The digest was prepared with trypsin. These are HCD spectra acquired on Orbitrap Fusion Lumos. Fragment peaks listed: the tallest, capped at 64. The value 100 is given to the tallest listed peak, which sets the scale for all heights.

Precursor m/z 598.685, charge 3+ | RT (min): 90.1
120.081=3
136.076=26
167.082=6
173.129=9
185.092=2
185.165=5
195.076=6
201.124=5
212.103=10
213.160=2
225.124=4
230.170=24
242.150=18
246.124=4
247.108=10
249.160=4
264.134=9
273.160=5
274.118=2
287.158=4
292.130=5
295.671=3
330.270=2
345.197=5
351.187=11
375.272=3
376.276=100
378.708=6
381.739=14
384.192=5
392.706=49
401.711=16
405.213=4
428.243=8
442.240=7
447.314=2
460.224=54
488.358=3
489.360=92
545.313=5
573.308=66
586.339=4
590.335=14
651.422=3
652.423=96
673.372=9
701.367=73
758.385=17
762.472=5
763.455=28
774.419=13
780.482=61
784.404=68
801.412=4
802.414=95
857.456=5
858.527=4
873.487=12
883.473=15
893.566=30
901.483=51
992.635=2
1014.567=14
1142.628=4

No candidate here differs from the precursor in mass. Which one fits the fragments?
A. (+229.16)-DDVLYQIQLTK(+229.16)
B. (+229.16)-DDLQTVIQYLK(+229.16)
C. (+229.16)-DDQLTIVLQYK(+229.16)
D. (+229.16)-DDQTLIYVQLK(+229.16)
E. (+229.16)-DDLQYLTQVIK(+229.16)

Select B ((+229.16)-DDLQTVIQYLK(+229.16)).

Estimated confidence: almost certain, 99%
Peaks accounted for:
  136.076 Y immonium
  173.129 int(TV-CO)
  185.165 int(VI-CO)
  201.124 int(TV)
  213.160 int(VI)
  230.170 tag ion
  242.150 int(LQ)
  264.134 int(QY-CO)
  292.130 int(QY)
  345.197 b(1)
  376.276 y(1)
  405.213 int(IQY)
  460.224 b(2)
  489.360 y(2)
  545.313 a(3)
  573.308 b(3)
  652.423 y(3)
  673.372 a(4)
  701.367 b(4)
  762.472 y(4)-H2O
  763.455 y(4)-NH3
  774.419 a(5)
  780.482 y(4)
  784.404 b(5)-H2O
  802.414 b(5)
  873.487 a(6)
  883.473 b(6)-H2O
  893.566 y(5)
  901.483 b(6)
  992.635 y(6)
  1014.567 b(7)
  1142.628 b(8)